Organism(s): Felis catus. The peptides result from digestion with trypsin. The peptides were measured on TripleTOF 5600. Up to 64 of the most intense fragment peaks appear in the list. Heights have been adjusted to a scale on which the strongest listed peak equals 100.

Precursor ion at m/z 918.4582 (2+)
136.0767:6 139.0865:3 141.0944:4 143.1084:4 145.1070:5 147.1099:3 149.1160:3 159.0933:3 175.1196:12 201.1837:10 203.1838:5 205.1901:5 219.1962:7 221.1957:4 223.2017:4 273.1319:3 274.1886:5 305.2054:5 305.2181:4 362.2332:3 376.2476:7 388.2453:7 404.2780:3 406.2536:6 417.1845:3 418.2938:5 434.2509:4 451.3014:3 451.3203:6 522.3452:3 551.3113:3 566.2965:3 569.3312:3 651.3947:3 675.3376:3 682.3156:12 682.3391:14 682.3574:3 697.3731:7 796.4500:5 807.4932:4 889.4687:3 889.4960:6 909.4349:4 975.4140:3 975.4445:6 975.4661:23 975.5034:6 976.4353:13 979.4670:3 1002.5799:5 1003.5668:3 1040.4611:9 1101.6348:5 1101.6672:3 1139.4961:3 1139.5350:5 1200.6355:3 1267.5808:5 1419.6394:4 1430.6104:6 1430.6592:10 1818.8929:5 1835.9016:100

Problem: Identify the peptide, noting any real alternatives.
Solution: [iTRAQ8plex]-TYQVGWDTFC[Carbamidomethyl]VR (prob. 0.90)

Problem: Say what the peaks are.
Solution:
136.0767,Imm-Y
159.0933,Imm-W
175.1196,y1
274.1886,y2
406.2536,b1
417.1845,y3-17
551.3113,b2-18
569.3312,b2
682.3391,y5
697.3731,b3
796.4500,b4
909.4349,prec-18(2+)
1040.4611,y8
1139.5350,y9
1267.5808,y10
1430.6592,y11
1835.9016,prec

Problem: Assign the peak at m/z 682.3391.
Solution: You are looking at y5 at m/z 682.3391, which corresponds to the last 5 residues (TFCVR), charge 1+.

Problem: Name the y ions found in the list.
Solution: y1, y2, y5, y8, y9, y10 and y11.

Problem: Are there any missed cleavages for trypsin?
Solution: The peptide contains none.

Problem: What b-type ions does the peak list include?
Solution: b1, b2, b3 and b4.